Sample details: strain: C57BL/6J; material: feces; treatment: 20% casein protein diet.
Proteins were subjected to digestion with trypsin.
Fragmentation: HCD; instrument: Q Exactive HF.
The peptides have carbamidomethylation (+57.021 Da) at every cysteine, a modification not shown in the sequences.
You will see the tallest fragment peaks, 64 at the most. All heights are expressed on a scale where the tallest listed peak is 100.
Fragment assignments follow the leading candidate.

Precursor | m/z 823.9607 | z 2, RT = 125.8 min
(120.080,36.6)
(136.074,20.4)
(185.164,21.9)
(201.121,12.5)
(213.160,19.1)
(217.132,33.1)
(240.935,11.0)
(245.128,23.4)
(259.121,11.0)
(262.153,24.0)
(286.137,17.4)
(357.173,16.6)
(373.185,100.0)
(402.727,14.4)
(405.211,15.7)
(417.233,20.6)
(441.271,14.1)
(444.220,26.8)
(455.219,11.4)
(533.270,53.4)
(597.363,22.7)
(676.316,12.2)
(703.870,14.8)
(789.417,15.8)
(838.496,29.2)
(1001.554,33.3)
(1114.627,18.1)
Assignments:
- 533.270: y5
- 213.160: b2 +VL
- 441.271: b4 +ID
- 597.363: b6 +GV
- 838.496: b8 +LQ
- 1001.554: b9 +Y
- 185.164: a2
- 286.137: int. IDG
- 373.185: int. PFQ
- 405.211: int. LQY
- 444.220: int. PFQA
- 120.080: immonium F
- 136.074: immonium Y
Assignment: VLIDGVLQYLPFQAA
ID confidence: 90%
Next best: none
Mods: none
Mass error: -0.7 ppm
Bonds covered: 6 of 14
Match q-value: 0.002
From protein: Mucin-2 (Fcgbp, E9Q9C6)
Residues: 526-540
Observed mass: 1645.907 Da
Cleavage: one end was not made by the enzyme
Stretches of unproven order: V1-L2, I3-D4, G5-V6, L7-Q8, P11-A15